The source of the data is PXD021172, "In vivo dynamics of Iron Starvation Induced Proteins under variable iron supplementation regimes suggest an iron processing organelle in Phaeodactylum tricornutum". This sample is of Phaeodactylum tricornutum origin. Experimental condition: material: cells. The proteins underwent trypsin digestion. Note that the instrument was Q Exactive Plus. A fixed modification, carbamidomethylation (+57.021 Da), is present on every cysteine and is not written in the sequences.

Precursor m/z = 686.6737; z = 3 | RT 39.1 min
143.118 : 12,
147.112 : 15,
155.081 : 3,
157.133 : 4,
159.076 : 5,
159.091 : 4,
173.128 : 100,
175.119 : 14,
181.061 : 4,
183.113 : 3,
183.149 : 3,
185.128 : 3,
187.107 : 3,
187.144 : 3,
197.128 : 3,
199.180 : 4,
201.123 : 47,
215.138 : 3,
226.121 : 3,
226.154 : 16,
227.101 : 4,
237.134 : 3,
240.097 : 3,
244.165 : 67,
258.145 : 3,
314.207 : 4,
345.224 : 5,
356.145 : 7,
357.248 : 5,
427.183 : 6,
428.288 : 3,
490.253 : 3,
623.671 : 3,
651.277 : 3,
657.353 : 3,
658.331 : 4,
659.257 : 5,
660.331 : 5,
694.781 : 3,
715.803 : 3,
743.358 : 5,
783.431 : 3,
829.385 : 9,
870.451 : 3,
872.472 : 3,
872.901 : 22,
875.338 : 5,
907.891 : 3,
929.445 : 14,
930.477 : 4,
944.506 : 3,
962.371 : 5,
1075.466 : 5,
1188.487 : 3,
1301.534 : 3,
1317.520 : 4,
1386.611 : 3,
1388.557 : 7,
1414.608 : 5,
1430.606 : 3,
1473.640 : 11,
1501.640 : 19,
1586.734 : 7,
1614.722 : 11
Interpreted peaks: [(173.13, "a2"), (244.17, "y2"), (201.12, "b2"), (872.90, "y16^2"), (226.15, "y2-H2O"), (147.11, "y1"), (929.45, "y17^2"), (829.39, "y15^2"), (356.15, "int. PEE"), (427.18, "int. PEEA"), (357.25, "y3"), (743.36, "y13^2"), (157.13, "int. AL-CO"), (314.21, "b3"), (227.10, "int. PE"), (783.43, "y7"), (428.29, "y4"), (258.15, "int. LSG"), (183.11, "b2-H2O"), (870.45, "y8"), (185.13, "int. AL")]
What it could be:
1. SLLSGDTNRDESPEEALPK | 0.99
Molecular formula: C85H140N24O35
Monoisotopic mass: 2056.9913 Da
Precursor error: +3.9 ppm
Cleavages seen: 10 of 18
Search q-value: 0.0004
From protein: LrgB-like protein (PTTT1_LOCUS11163, A0A8J9X4F7)
Order not fixed by the main ion series: S1-L2, G5-D6, T7-E11, P13-E15